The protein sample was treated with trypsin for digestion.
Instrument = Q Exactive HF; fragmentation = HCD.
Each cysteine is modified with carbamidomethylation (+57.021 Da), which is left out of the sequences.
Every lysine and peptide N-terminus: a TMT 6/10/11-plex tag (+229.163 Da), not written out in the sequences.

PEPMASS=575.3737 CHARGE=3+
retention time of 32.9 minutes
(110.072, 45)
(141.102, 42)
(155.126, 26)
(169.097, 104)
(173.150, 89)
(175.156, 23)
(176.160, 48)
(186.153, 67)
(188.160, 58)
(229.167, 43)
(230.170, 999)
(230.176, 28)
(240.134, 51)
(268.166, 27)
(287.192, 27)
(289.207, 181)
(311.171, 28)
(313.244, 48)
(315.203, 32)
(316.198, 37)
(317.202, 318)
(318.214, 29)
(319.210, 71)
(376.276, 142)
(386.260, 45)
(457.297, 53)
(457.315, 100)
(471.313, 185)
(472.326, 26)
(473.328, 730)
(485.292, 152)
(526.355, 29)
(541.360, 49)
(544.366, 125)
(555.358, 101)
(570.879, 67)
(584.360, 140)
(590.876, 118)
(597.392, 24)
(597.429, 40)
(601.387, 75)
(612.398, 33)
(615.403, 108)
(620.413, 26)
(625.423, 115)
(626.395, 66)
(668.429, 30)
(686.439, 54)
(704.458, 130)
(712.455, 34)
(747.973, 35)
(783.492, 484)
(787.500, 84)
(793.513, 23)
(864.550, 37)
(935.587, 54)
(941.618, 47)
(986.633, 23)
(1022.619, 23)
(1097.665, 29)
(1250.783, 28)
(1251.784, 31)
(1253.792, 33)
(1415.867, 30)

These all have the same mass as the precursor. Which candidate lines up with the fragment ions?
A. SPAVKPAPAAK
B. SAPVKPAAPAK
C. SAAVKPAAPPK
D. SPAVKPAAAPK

D - SPAVKPAAAPK.

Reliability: 0.99
Marked peaks: 141.102 (internal-PA-CO); 169.097 (internal-PA); 230.170 (intact tag); 240.134 (internal-PAA); 268.166 (internal-PAV); 289.207 (a1+); 311.171 (internal-PAAA); 317.202 (b1+); 376.276 (y1+); 386.260 (a2+); 457.297 (a3+); 471.313 (b5++); 473.328 (y2+); 485.292 (b3+); 526.355 (y3-H2O+); 544.366 (y3+); 555.358 (b7++); 570.879 (y7++); 584.360 (b4+); 590.876 (b8++); 597.392 (y4-H2O+); 615.403 (y4+); 620.413 (y8++); 625.423 (internal-PAVK); 626.395 (b9++); 686.439 (y5+); 704.458 (y10++); 783.492 (y6+); 793.513 (internal-PAVKPA); 941.618 (b5+); 1251.784 (b9+)